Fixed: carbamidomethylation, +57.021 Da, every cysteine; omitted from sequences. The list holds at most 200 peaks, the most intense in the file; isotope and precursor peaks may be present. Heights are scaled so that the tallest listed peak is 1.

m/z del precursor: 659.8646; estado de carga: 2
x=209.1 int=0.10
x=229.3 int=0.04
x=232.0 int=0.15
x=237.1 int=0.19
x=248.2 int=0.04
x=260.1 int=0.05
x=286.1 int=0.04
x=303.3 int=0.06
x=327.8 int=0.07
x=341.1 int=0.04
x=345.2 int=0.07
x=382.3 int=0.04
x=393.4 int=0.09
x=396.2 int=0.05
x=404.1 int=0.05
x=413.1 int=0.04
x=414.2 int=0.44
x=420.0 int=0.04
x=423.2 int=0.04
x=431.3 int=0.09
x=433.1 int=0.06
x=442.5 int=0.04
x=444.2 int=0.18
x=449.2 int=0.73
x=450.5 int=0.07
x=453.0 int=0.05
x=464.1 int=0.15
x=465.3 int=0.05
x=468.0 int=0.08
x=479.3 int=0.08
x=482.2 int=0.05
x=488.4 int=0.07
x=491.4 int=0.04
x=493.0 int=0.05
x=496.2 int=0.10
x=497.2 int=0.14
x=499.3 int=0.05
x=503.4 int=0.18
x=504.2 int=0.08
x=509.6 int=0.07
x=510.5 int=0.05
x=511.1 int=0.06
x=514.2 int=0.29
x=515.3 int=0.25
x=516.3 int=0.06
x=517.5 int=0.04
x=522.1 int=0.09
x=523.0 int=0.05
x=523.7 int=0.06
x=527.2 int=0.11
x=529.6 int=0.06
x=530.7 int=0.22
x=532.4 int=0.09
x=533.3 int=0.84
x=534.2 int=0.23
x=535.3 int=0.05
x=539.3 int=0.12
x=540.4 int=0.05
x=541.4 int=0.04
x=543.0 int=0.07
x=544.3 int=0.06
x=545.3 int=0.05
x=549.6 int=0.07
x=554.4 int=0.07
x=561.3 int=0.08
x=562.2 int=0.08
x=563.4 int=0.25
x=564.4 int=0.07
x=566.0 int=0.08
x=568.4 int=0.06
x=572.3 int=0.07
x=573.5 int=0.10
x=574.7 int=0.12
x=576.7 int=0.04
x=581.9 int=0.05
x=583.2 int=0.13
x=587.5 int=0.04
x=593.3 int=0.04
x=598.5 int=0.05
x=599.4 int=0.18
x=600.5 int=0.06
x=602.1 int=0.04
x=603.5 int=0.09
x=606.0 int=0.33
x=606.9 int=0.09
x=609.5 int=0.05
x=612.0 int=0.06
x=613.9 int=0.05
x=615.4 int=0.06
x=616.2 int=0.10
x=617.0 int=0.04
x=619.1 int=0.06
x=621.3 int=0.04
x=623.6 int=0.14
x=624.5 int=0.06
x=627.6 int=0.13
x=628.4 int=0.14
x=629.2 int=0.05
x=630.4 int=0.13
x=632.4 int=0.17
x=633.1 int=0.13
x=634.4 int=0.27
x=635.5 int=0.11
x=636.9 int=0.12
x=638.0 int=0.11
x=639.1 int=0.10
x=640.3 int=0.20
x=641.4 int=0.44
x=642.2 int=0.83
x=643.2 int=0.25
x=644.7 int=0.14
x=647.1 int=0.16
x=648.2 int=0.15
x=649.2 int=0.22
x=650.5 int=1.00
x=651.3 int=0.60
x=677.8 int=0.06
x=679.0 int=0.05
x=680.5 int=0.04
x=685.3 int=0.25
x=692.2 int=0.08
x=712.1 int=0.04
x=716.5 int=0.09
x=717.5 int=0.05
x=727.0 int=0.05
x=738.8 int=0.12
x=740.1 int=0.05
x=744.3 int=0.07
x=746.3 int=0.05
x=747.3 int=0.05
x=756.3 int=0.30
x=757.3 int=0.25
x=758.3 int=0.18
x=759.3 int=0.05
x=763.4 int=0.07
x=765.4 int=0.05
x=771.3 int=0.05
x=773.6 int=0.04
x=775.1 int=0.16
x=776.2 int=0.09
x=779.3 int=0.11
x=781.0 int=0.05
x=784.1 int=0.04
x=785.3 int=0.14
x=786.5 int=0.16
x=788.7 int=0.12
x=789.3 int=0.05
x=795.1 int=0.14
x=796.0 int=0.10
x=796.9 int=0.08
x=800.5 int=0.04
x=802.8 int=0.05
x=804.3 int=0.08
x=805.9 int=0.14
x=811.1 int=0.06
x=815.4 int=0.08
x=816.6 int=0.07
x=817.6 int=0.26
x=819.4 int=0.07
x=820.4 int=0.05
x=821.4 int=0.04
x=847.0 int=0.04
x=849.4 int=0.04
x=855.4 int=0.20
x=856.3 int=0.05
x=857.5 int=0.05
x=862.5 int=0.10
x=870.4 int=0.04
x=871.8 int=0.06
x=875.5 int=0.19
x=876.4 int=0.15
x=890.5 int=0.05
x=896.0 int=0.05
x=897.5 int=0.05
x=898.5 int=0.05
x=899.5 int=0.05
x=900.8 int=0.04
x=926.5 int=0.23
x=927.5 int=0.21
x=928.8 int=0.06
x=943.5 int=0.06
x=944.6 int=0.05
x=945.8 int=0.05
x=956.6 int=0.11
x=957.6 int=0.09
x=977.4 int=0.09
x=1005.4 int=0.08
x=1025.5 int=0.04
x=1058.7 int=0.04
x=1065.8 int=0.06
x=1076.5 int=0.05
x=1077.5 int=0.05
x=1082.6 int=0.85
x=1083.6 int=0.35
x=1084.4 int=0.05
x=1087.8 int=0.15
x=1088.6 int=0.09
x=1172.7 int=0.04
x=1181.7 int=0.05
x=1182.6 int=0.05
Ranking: {"HVGVAVAGLAPDGR": "99%"}
Mods: none
Formula: C57H95N19O17
Calculated monoisotopic mass: 1317.7153 Da
Intensity explained: 23%
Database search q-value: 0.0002
Source protein: Proteasome subunit alpha type-3 (CHLRE_14g619550v5, A8HP17)
Protein positions: 73-86
Species: Chlamydomonas reinhardtii
Order taken from the database: G3-V4, P11-D12, G13-R14
Fragment assignments: 209.1 [a2] | 232.0 [y2] | 237.1 [b2] | 393.4 [b4] | 444.2 [y4] | 515.3 [y5] | 516.3 [y5 isotope] | 563.4 [b6] | 564.4 [b6 isotope] | 628.4 [y6] | 634.4 [b7] | 635.5 [b7 isotope] | 650.5 [prec-H2O++] | 685.3 [y7] | 756.3 [y8] | 786.5 [b9-H2O] | 855.4 [y9] | 856.3 [y9 isotope] | 875.5 [b10] | 926.5 [y10] | 1082.6 [y12] | 1083.6 [y12 isotope] | 1181.7 [y13]

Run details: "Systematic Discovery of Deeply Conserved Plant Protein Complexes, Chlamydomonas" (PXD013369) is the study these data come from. The sample was sourced from Chlamydomonas reinhardtii. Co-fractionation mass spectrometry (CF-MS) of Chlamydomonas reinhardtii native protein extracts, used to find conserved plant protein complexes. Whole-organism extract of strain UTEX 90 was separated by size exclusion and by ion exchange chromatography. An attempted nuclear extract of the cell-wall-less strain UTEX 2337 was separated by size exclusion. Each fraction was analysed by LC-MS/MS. Conditions of this sample: run type: fraction series; strain: UTEX 2337 (cell wall-less); material: whole cells; extract: nuclear extract (CelLytic PN kit); method: size exclusion fractionation (BioSep-SEC-s4000), Orbitrap Fusion; fraction: 14. Digestion of the proteins employed trypsin. Fragments were measured at unit resolution, so match them within 0.5 m/z.